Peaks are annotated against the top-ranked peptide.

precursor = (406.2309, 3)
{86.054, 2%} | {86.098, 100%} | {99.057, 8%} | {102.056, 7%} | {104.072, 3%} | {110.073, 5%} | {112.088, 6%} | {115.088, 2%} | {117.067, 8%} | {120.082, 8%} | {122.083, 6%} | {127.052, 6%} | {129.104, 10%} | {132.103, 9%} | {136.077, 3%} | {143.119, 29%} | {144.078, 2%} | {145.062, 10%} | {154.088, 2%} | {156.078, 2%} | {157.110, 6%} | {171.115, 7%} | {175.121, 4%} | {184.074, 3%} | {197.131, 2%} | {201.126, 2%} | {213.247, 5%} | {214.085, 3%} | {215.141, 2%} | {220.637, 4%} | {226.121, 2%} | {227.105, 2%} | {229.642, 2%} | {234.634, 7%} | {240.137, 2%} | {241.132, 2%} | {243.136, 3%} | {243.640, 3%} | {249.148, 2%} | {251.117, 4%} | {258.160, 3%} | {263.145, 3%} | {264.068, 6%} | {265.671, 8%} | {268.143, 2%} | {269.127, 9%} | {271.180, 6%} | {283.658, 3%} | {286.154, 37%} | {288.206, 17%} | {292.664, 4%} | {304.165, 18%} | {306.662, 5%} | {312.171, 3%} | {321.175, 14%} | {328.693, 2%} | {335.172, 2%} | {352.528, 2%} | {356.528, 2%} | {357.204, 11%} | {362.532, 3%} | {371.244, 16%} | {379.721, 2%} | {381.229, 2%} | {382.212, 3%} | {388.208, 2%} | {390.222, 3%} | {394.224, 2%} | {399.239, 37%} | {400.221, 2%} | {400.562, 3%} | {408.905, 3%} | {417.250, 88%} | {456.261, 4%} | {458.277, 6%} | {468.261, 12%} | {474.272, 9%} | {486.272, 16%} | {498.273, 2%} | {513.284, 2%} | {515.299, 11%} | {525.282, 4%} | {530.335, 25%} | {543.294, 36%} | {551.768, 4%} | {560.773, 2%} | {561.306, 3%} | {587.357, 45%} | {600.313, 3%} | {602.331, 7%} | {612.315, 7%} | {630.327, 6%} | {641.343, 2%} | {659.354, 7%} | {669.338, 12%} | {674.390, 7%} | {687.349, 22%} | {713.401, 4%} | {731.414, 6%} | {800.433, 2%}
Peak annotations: 132.103 y1 +L, 288.206 y2 +R, 417.250 y3 +E, 530.335 y4 +L, 265.671 y4 2+, 587.357 y5 +G, 674.390 y6 +S, 731.414 y7 +G, 286.154 b2 +RE, 399.239 b3 +L, 486.272 b4 +S, 243.640 b4 2+, 543.294 b5 +G, 630.327 b6 +S, 687.349 b7 +G, 800.433 b8 +L, 271.180 y2-NH3, 328.693 y6-H2O 2+, 713.401 y7-H2O, 357.204 y7-H2O 2+, 268.143 b2-H2O, 269.127 b2-NH3, 381.229 b3-H2O, 382.212 b3-NH3, 468.261 b4-H2O, 234.634 b4-H2O 2+, 525.282 b5-H2O, 263.145 b5-H2O 2+, 612.315 b6-H2O, 306.662 b6-H2O 2+, 669.338 b7-H2O, 335.172 b7-H2O 2+, 258.160 a2, 371.244 a3, 458.277 a4, 515.299 a5, 602.331 a6, 659.354 a7, 117.067 int(SG-CO), 127.052 int(SG-H2O), 143.119 int(GL-CO), 145.062 int(SG), 171.115 int(GL), 201.126 int(LS), 215.141 int(EL-CO), 243.136 int(EL), 456.261 int(GLER), 86.098 imm L/I, 102.056 imm E, 112.088 imm R-NH3
Proposed sequence: RELSGSGLERL, probability 99%
Modifications: none | Formula: C50H89N17O18 | Monoisotopic mass: 1215.6571 Da | Matched intensity: 78% | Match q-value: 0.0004 | Protein: Conserved oligomeric Golgi complex subunit 8 (COG8, Q96MW5) | Location: 51-61 | Species: Homo sapiens | Precursor neutral mass: 1215.671 Da | Residues whose order the peaks leave open: R1-E2

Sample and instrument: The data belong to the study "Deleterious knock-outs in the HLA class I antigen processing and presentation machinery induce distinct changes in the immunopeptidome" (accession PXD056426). Species sampled: Homo sapiens. The sample: strain: HAP1; material: cultured cells; extract: HLA class I immunopeptides (W6/32 immunoprecipitation). No protease was added before measurement. Acquisition: HCD on Q Exactive HF.